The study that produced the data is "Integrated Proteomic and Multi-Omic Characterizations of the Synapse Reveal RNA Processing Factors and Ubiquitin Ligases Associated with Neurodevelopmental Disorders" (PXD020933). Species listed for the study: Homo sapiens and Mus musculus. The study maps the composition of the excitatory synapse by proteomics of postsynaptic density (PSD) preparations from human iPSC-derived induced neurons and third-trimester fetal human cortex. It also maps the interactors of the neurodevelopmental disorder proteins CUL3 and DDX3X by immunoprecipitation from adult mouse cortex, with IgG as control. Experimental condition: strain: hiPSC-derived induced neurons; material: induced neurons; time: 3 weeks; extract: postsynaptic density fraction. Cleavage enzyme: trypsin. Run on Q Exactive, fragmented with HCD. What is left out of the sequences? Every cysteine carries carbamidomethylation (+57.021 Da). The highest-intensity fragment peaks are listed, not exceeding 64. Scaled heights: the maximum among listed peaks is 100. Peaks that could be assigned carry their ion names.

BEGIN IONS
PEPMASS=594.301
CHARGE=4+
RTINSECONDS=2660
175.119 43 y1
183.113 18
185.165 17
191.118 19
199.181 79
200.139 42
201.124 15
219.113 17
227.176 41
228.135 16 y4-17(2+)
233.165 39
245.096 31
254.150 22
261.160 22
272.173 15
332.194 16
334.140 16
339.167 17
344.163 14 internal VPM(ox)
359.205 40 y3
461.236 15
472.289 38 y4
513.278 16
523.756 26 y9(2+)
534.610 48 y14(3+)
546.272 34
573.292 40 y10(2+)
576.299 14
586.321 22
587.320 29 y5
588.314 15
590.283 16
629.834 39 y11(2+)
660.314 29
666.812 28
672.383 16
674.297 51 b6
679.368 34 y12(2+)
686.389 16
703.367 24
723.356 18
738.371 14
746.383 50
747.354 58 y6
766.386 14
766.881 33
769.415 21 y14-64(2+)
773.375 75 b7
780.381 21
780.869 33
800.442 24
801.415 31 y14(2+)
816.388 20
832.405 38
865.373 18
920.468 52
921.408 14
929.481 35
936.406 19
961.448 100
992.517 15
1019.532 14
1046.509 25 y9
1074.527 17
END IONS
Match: VKDSEDVPM(ox)VLVGNKCDLPSR, probability 99%
Modified residues: oxidation on M9
Formula: C99H168N28O35S2
Bonds covered: 11 of 20
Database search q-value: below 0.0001
Order not shown by the fragments: V1-D6, P8-M9, G13-K15, P19-S20